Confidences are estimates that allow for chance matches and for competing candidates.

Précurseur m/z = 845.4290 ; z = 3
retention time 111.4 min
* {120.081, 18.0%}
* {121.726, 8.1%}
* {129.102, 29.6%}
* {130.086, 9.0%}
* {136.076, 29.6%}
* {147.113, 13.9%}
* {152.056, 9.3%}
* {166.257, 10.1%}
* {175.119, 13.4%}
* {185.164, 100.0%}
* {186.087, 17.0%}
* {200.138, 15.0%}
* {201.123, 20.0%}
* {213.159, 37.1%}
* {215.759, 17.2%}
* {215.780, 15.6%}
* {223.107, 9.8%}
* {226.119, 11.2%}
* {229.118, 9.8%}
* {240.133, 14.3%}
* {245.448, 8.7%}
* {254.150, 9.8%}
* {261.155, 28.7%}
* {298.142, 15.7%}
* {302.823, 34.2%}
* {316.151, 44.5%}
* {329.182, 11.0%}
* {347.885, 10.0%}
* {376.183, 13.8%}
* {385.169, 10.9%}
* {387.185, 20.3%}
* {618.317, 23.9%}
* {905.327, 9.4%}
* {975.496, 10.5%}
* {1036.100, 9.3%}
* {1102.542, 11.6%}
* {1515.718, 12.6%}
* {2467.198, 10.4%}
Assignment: VLSDLASVAYGENLQENINKDNK
Confidence: 90%
Could also be: n/a
Modifications: none
Calculated monoisotopic mass: 2533.2660 Da
Mass error: -0.3 ppm
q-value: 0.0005
Protein match: Conjugal transfer protein (pilX5, B1VJ48)
Residues: 145-167
Stretches of unproven order: V1-L2, S3-Y10, G11-L14, Q15-I18, N19-K20
Fragment annotation: 129.102 y1-H2O, 130.086 y1-NH3, 136.076 imm. Y, 147.113 y1, 185.164 a2, 213.159 b2, 261.155 y2, 316.151 LSD internal, 329.182 ASVA internal, 376.183 y3, 387.185 SDLA internal, 618.317 y5, 1102.542 y9, 1515.718 y13

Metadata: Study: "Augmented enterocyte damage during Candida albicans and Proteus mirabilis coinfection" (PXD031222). Species listed for the study: Candida albicans and Proteus mirabilis HI4320. The proteins underwent trypsin digestion. Note that the instrument was Q Exactive HF.